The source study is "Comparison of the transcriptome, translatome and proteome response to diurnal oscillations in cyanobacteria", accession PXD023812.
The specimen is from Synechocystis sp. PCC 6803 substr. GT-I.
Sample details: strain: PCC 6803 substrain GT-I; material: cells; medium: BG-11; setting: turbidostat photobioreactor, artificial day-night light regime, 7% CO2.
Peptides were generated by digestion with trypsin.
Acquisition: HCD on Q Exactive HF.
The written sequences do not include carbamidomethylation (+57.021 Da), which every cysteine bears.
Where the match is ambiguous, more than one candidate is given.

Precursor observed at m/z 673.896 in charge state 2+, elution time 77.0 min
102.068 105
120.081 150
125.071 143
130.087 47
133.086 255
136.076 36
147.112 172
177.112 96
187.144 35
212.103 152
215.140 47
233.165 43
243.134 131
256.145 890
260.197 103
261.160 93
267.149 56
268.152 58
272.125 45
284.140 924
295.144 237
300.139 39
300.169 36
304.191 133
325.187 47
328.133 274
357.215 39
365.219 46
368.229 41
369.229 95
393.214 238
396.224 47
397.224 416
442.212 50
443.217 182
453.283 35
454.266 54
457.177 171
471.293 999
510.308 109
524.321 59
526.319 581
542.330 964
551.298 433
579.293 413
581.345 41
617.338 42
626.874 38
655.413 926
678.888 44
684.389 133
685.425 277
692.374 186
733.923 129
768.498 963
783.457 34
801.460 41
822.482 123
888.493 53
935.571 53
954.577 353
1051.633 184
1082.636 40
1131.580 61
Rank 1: [Gln->pyro-Glu]-QALPWLLAPNLK
Posterior probability: 0.99
Modified residues: cyclisation to pyroglutamate on the N-terminus | Elemental formula: C66H103N15O15 | Backbone bonds with an ion: 8 of 11 | Taxon: Synechocystis sp. | Neutral mass: 1345.777 Da | Residues the ladder does not order: Q1-L3, P9-N10
Ions assigned: y1-NH3 130.087, y1 147.112, internal PN 212.103, internal PW-CO 256.145, y2 260.197, internal PW 284.140, internal WL 300.169, internal PNL 325.187, y3-NH3 357.215, a4 365.219, b4 393.214, internal LAPN 396.224, internal LPW 397.224, y4-H2O 453.283, y4-NH3 454.266, y4 471.293, internal LPWL 510.308, y9++ 526.319, y5 542.330, a5 551.298, b5 579.293, internal PWLLA 581.345, y6 655.413, b6 692.374, y7 768.498, y8 954.577, y9 1051.633